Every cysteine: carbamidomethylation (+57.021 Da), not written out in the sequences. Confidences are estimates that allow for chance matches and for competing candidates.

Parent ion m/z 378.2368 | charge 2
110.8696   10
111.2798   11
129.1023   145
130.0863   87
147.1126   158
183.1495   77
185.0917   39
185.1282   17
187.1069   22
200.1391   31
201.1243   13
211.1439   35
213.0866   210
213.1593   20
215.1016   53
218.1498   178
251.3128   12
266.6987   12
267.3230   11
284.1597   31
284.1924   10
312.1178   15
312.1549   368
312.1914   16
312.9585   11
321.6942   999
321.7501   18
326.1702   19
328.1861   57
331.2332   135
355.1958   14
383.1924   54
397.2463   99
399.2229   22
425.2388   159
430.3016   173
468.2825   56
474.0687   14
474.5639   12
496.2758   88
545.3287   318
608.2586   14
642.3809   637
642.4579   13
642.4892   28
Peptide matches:
1. LPDVIAK (confident)
Modified residues: none; Molecular formula: C35H62N8O10; Monoisotopic mass: 754.4589 Da; Matched intensity: 92%; Bonds covered: 6 of 6; Protein match: alanine transaminase (AXG93_4620s2190, A0A176VX62); Observed mass: 754.459 Da; Order not fixed by the main ion series: none
Peaks accounted for: 129.1023 -> y1-H2O, 130.0863 -> y1-NH3, 147.1126 -> y1, 183.1495 -> a2, 185.0917 -> internal PD-CO, 185.1282 -> internal IA, 187.1069 -> internal DV-CO, 200.1391 -> y2-H2O, 201.1243 -> y2-NH3, 211.1439 -> b2, 213.0866 -> internal PD, 213.1593 -> internal VI, 215.1016 -> internal DV, 218.1498 -> y2, 312.1549 -> internal PDV, 321.6942 -> y6²⁺, 326.1702 -> b3, 328.1861 -> internal DVI, 331.2332 -> y3, 397.2463 -> a4, 399.2229 -> internal DVIA, 425.2388 -> b4, 430.3016 -> y4, 496.2758 -> internal PDVIA, 545.3287 -> y5, 642.3809 -> y6

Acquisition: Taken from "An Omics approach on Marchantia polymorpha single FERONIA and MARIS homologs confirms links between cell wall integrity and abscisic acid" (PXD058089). The material is from Marchantia polymorpha. Experimental condition: run type: fraction series; material: thallus with rhizoids; pooled conditions: Tak-1, Tak-2, Mpfer-1, Mpmri-1; extract: strong cation exchange fractionation; fraction: SCX fraction 6. Proteins were subjected to digestion with trypsin. Fragment spectra were generated by HCD and measured on Q Exactive Plus.